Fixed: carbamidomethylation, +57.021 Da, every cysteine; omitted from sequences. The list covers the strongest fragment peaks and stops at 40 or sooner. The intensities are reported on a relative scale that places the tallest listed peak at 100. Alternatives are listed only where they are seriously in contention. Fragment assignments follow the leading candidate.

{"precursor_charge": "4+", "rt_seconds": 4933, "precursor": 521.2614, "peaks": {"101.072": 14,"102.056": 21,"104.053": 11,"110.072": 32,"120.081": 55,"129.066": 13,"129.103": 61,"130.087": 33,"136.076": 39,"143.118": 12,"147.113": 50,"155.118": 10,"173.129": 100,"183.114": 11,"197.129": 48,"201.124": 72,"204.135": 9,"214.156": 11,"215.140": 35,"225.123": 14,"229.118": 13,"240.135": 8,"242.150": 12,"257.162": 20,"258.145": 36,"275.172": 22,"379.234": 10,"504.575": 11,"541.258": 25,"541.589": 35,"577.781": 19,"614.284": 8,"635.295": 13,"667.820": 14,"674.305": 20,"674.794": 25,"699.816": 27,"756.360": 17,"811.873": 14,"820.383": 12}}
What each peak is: 147.11 y1; 275.17 y2; 577.78 y9^2; 635.30 y10^2; 699.82 y11^2; 756.36 y12^2; 504.58 y12^3; 820.38 y13^2; 129.10 y1-H2O; 130.09 y1-NH3; 257.16 y2-H2O; 258.15 y2-NH3; 811.87 y13-NH3^2; 225.12 b2-H2O; 102.06 a1; 215.14 a2; 101.07 Q immonium; 110.07 H immonium
First choice: ELSIQIEDERQHVN[Deamidated]DQK
Conf.: low, 55%
Runners-up: ELSIQIEDERQ[Deamidated]HVNDQK - very low, 30%
Same sequence; the site is what is uncertain.

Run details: Sampled organism(s): Homo sapiens. Recorded for this sample: method: Q Exactive, LC-MS/MS. Proteins were proteolysed with trypsin. Precursors were fragmented using HCD.